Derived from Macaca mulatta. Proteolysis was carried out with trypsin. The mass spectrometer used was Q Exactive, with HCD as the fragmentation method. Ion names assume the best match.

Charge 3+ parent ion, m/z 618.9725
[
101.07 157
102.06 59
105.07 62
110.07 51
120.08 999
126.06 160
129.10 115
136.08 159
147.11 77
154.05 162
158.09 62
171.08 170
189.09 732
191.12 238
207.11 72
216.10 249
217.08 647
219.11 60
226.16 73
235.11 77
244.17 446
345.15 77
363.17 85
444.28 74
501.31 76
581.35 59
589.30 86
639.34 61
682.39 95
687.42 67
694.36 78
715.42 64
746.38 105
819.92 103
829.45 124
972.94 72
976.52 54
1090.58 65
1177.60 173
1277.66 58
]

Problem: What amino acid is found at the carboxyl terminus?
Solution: Lysine (K)

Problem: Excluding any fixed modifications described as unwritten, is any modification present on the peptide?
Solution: No modification to report.

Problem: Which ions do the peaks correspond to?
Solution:
147.11  y1+ +K
244.17  y2+ +P
444.28  y4+ +SL
682.39  y6+ +TH
829.45  y7+ +F
976.52  y8+ +F
1090.58  y9+ +N
1177.60  y10+ +S
589.30  y10++
746.38  y13++ +SQV
819.92  y14++ +F
217.08  b2+ +SE
129.10  y1-H2O+
226.16  y2-H2O+
694.36  y12-NH3++
189.09  a2+
207.11  FS-CO internal
216.10  SQ internal
235.11  FS internal
345.15  FSQ-H2O internal
363.17  FSQ internal
101.07  imm Q
102.06  imm E
110.07  imm H
120.08  imm F

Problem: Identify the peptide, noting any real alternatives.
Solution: SEFSQVSNFFTHSLPK (confidence 99%)